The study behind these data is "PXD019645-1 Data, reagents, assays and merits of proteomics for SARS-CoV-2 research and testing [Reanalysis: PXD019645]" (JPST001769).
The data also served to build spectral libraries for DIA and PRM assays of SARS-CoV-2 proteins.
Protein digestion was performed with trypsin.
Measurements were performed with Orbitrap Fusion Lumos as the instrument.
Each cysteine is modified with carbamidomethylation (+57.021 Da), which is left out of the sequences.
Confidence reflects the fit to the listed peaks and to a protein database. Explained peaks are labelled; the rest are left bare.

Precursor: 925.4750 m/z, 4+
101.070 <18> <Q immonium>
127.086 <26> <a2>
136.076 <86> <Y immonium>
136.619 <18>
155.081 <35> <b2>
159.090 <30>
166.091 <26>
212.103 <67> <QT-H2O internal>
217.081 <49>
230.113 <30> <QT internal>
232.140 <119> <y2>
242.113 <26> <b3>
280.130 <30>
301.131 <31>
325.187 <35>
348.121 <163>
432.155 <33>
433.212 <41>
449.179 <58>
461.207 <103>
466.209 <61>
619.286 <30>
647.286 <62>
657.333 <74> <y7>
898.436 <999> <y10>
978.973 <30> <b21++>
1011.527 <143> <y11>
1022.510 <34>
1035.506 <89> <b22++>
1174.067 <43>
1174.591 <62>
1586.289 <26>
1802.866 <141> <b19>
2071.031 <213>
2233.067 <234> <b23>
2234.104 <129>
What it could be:
1. GPSGLGMGLIDGMHTHLGAPGLYIQTLLPGSPAAADGR	90%
Elemental formula: C162H260N46O49S2; Calculated mass: 3697.8709 Da; Matched intensity: 62%; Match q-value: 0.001; Residues whose order the peaks leave open: G1-P2, G4-A19, P20-G21, I24-L27, P29-S31, P32-D36, G37-R38